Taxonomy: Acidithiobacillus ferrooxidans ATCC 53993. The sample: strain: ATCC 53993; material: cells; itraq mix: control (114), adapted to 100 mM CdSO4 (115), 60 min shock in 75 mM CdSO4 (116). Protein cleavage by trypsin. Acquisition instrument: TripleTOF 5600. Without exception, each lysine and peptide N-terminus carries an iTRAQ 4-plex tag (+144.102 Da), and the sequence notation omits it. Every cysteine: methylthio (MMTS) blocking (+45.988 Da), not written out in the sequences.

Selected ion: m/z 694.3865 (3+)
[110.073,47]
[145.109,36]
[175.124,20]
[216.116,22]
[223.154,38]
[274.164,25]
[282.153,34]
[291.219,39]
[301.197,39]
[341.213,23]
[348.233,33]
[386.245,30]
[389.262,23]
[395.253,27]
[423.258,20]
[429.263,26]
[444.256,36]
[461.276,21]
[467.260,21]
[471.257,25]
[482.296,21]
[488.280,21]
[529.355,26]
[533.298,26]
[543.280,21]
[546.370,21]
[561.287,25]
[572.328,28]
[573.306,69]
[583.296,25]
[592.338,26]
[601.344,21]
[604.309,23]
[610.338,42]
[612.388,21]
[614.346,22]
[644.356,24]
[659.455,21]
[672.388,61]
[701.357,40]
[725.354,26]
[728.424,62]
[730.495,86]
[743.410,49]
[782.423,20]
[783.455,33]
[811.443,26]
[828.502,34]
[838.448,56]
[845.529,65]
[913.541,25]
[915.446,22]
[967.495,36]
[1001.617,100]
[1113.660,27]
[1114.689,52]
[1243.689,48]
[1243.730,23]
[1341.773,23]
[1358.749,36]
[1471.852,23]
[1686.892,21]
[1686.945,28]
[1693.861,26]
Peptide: HLSQLDELGVDALKVR, fairly confident
Formula: C86[13C]6H157N25[15N]2O27 | Theoretical neutral mass: 2080.1884 Da | Share of listed intensity explained: 36% | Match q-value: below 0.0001 | Order not fixed by the main ion series: H1-L2, S3-Q4, G9-V10, L13-R16
Annotation: 110.07 immonium H, 145.11 intact tag, 395.25 b2, 529.36 y3-NH3, 592.34 b4-H2O, 610.34 b4, 659.46 y4, 730.50 y5, 828.50 y6-NH3, 838.45 b6, 845.53 y6, 967.50 b7, 1001.62 y8, 1114.69 y9, 1243.73 y10, 1358.75 y11, 1471.85 y12, 1686.95 y14